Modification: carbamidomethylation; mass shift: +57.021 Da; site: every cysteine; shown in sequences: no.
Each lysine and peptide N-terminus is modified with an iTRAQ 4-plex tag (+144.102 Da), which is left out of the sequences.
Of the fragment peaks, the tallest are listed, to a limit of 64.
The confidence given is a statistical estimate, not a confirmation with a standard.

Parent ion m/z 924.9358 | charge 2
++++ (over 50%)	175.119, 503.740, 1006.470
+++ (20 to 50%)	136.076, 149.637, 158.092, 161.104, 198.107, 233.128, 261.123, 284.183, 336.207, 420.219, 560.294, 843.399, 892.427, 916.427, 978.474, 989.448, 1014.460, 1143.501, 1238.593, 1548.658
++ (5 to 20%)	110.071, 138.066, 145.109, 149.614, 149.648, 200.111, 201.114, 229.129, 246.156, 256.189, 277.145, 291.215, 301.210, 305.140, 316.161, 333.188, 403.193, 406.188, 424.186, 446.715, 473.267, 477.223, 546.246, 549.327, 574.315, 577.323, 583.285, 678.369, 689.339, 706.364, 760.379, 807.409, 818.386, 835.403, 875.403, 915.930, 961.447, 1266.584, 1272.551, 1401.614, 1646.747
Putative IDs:
#1 RFEEEGNPYYSSAR (99%)
Mods: only the fixed ones; Precursor mass error: +0.6 ppm; Cleavages seen: 11 of 13; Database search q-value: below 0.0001; Protein match: Methylcrotonoyl-CoA carboxylase beta chain, mitochondrial (Mccc2, Q3ULD5); Location: 512-525; Protein's organism: Mus musculus
Matched peaks: [(175.119, "y1"), (246.156, "y2"), (333.188, "y3"), (420.219, "y4"), (583.285, "y5"), (843.399, "y7"), (1014.460, "y9"), (1143.501, "y10"), (1272.551, "y11"), (1548.658, "y13"), (301.210, "b1"), (577.323, "b3"), (706.364, "b4"), (835.403, "b5"), (892.427, "b6"), (1006.470, "b7"), (503.740, "b7++"), (1266.584, "b9"), (158.092, "y1-NH3"), (229.129, "y2-NH3"), (316.161, "y3-NH3"), (403.193, "y4-NH3"), (560.294, "b3-NH3"), (689.339, "b4-NH3"), (818.386, "b5-NH3"), (875.403, "b6-NH3"), (989.448, "b7-NH3"), (549.327, "a3"), (678.369, "a4"), (807.409, "a5"), (978.474, "a7"), (1238.593, "a9"), (915.930, "precursor-H2O++"), (916.427, "precursor-NH3++"), (233.128, "internal-PY-CO"), (261.123, "internal-PY"), (424.186, "internal-PYY"), (136.076, "Y immonium"), (145.109, "intact tag")]

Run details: Organism: Mus musculus. The sample: material: sperm; itraq mix: Cmtm4 knockout and wild type. Cleaved with trypsin. Instrument: Q Exactive.